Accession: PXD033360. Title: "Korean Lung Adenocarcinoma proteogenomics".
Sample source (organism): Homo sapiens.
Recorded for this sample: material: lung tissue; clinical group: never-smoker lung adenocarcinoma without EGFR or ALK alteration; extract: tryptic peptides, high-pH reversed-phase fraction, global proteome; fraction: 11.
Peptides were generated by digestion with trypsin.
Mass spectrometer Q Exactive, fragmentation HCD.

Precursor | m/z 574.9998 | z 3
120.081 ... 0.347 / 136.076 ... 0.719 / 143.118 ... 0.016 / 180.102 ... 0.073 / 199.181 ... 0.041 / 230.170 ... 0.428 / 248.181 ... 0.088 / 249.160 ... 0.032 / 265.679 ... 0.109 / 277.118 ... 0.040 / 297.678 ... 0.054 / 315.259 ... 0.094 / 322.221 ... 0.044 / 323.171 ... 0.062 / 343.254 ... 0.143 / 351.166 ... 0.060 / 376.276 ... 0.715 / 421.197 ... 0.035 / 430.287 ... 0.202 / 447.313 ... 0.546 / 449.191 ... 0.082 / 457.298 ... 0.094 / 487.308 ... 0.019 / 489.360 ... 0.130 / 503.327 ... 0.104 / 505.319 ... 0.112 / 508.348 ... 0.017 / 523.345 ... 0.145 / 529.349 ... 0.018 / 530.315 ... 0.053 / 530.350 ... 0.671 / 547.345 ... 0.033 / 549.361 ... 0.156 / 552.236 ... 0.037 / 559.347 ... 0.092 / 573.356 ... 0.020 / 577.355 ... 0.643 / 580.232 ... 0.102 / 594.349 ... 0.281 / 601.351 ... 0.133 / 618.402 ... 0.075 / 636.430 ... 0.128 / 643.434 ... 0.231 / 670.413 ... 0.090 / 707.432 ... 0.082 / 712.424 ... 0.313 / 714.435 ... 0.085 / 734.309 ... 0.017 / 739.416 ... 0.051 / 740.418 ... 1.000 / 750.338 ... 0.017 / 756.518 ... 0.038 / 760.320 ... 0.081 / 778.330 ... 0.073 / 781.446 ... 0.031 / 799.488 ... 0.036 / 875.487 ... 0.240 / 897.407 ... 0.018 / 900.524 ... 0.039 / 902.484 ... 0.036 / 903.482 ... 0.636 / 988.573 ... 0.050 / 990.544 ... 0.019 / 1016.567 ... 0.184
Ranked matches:
1. (tmt)-LSFYYLIM(ox)AK(tmt) [99%]
Modifications: a TMT 6/10/11-plex tag on the N-terminus, oxidation on M8 and a TMT 6/10/11-plex tag on K10
Precursor mass error: -3.3 ppm
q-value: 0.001
Source protein: Alpha-2-macroglobulin (A2M, P01023)
Residues: 493-502
Protein's organism: Homo sapiens
Observed mass: 1721.978 Da
Order taken from the database: none
Labelled peaks: [(120.081, "immonium F"), (136.076, "immonium Y"), (230.170, "cleaved tag"), (265.679, "y3-CH4SO^2"), (297.678, "y3^2"), (315.259, "a1"), (343.254, "b1"), (376.276, "y1"), (430.287, "b2"), (447.313, "y2"), (530.350, "y3-CH4SO"), (549.361, "a3"), (559.347, "b3-H2O"), (577.355, "b3"), (594.349, "y3"), (643.434, "y4-CH4SO"), (707.432, "y4"), (712.424, "a4"), (740.418, "b4"), (756.518, "y5-CH4SO"), (875.487, "a5"), (903.482, "b5"), (988.573, "a6"), (1016.567, "b6")]